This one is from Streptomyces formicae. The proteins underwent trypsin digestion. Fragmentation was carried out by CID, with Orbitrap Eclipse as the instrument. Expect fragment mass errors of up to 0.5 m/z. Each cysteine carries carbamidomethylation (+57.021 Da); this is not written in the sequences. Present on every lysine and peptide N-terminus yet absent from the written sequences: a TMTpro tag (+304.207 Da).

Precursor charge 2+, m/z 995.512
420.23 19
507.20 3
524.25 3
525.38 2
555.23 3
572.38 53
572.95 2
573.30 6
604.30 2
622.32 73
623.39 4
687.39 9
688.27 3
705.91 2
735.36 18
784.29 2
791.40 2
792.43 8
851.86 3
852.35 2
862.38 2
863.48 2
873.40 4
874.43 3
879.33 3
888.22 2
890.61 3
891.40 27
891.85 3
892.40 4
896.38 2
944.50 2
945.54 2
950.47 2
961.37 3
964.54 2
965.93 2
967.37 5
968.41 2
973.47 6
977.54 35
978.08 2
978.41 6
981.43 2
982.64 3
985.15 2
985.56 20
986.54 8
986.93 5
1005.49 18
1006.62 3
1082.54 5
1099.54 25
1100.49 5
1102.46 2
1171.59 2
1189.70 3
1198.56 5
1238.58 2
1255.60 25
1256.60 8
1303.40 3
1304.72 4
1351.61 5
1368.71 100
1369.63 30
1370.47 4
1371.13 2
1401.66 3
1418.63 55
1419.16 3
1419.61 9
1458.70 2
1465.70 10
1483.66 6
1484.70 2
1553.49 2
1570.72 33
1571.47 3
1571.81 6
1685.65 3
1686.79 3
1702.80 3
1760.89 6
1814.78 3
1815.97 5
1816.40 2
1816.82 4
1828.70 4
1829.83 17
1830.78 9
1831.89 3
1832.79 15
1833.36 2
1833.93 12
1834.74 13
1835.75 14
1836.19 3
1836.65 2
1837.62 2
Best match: DSDLGVNPSNDGNIIR, probability 0.99
Modifications: only the fixed ones; Formula: C76[13C]7H137N23[15N]2O31; Monoisotopic mass: 1989.0088 Da; Matched intensity: 72%; Cleavages seen: 13 of 15; Measured neutral mass: 1989.009 Da; Order taken from the database: G12-I14
Labelled peaks: 572.38 = y5; 687.39 = y6; 985.56 = y9; 1099.54 = y10; 1198.56 = y11; 1255.60 = y12; 1368.71 = y13; 1483.66 = y14; 1570.72 = y15; 420.23 = b1; 507.20 = b2; 622.32 = b3; 735.36 = b4; 792.43 = b5; 891.40 = b6; 1005.49 = b7; 1102.46 = b8; 1189.70 = b9; 1418.63 = b11; 1702.80 = b14; 1815.97 = b15; 555.23 = y5-NH3; 784.29 = y7-NH3; 1082.54 = y10-NH3; 1238.58 = y12-NH3; 1351.61 = y13-NH3; 1465.70 = y14-H2O; 604.30 = b3-H2O; 873.40 = b6-H2O; 1171.59 = b9-H2O; 1401.66 = b11-NH3; 1458.70 = b12-NH3; 863.48 = a6; 977.54 = a7; 623.39 = b3 isotope; 688.27 = y6 isotope; 1006.62 = b7 isotope; 1100.49 = y10 isotope; 1256.60 = y12 isotope; 1369.63 = y13 isotope; 1484.70 = y14 isotope